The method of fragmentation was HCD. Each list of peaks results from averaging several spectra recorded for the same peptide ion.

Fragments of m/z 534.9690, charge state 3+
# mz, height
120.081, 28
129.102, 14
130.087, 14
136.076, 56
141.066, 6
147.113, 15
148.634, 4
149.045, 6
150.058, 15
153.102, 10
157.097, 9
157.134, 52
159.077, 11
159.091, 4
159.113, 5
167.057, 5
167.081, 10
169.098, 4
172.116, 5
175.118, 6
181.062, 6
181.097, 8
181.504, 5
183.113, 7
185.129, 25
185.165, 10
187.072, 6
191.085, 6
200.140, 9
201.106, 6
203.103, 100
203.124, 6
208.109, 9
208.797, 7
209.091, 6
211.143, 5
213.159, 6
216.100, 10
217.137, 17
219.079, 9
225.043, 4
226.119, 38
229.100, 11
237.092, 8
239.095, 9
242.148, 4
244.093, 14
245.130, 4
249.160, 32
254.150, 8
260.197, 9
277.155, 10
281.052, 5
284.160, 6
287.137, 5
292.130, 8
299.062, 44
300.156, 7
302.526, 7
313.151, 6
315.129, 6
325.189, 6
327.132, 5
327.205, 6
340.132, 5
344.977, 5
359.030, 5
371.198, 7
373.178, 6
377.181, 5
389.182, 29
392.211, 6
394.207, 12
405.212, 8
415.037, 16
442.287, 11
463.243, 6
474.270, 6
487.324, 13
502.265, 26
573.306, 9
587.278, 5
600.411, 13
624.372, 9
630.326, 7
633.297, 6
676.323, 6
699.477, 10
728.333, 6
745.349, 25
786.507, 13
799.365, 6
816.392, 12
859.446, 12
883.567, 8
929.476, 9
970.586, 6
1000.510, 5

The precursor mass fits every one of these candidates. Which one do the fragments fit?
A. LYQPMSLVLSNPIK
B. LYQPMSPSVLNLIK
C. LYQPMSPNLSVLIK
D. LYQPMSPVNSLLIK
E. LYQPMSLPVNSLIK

(B)
Matching b and y ions: 9 for A, 12 for B, 10 for C, 10 for D and 9 for E.

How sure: 99%
Ion assignments:
  129.102 y1-H2O
  130.087 y1-NH3
  136.076 immonium Y
  147.113 y1
  249.160 a2
  260.197 y2
  277.155 b2
  284.160 int(PSV)
  327.205 int(VLN)
  371.198 int(SPSV)
  389.182 int(YQP)
  405.212 b3
  442.287 y8^2+
  474.270 a4
  487.324 y4
  502.265 b4
  600.411 y5
  624.372 int(PSVLNL)
  699.477 y6
  786.507 y7
  883.567 y8
  970.586 y9